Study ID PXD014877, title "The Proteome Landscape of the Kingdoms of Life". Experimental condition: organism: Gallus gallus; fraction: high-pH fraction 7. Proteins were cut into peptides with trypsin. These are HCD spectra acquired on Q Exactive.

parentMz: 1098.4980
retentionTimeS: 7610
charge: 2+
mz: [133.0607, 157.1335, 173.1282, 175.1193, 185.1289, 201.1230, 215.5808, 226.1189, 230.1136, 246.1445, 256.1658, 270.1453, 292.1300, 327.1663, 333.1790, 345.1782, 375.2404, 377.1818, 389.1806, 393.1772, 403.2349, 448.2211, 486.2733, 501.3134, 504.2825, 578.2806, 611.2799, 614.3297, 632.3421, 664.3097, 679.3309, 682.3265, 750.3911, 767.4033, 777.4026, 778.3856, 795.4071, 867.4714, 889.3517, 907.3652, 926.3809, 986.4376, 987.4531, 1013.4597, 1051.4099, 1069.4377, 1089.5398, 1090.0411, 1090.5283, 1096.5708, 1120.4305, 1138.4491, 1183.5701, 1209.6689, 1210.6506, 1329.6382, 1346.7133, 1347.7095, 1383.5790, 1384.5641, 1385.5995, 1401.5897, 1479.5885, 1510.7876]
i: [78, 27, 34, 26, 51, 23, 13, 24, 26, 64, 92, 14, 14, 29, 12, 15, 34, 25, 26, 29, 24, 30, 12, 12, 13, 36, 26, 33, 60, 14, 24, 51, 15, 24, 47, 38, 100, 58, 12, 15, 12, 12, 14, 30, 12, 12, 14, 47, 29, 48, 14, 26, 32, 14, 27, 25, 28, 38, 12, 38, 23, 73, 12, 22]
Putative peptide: AIAFTQYPQYSC(cam)STTGSSLN
Confidence in the match: 0.99
Elemental formula: C95H142N24O34S
Calculated monoisotopic mass: 2194.9841 Da
Precursor error: -1.2 ppm
Explained intensity: 60%
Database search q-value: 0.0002
Neutral mass: 2194.981 Da
Interpreted peaks:
mz,ion
133.0607,y1
157.1335,a2
173.1282,int(SL-CO)
185.1289,b2
201.1230,int(SL)
226.1189,int(PQ)
230.1136,int(TQ)
246.1445,y2
256.1658,b3
292.1300,int(QY)
333.1790,y3
345.1782,int(GSSL)
375.2404,a4
377.1818,int(FTQ)
389.1806,int(QYP)
393.1772,int(TQY)
403.2349,b4
448.2211,int(AFTQ)
486.2733,b5-H2O
504.2825,b5
578.2806,y6
614.3297,b6-H2O
632.3421,b6
679.3309,y7
777.4026,b7-H2O
778.3856,b7-NH3
795.4071,b7
926.3809,y9
1183.5701,b10
1383.5790,y13-H2O
1384.5641,y13-NH3
1401.5897,y13